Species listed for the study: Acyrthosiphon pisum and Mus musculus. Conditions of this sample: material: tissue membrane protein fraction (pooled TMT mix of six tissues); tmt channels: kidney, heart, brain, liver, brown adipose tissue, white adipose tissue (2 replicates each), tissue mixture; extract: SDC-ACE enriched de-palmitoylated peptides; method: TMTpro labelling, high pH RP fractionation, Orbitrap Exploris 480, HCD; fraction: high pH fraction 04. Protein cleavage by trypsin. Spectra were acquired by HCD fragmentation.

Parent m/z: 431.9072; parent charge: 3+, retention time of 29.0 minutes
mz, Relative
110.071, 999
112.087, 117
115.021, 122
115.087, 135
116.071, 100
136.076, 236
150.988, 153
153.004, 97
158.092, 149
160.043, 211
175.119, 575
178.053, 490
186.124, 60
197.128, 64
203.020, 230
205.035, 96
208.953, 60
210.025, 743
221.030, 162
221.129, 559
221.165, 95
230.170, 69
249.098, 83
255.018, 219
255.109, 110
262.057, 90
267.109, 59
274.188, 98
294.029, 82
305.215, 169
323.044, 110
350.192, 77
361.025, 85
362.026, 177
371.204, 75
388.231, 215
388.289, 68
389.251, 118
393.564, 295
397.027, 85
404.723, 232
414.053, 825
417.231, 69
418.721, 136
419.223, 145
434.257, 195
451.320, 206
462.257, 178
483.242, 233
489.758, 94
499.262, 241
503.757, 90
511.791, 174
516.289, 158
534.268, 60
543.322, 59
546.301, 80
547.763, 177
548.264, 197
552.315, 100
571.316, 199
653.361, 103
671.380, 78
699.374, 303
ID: DRVGGRTYTIR, probability 0.99
PTMs: none
Theoretical neutral mass: 1292.6949 Da
Explained intensity: 20%
Backbone bonds with an ion: 8 of 10
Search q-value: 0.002
Observed mass: 1292.700 Da
Order not shown by the fragments: G4-R6
Explained peaks:
y1+: 175.12
y3+: 389.25
y4+: 552.32
y5+: 653.36
y8++: 462.26
y9++: 511.79
y10+++: 393.56
b3+: 371.20
b9++: 503.76
y1-NH3+: 158.09
y3-H2O++: 186.12
b2-NH3+: 255.11
R-NH3 immonium: 112.09
Y immonium: 136.08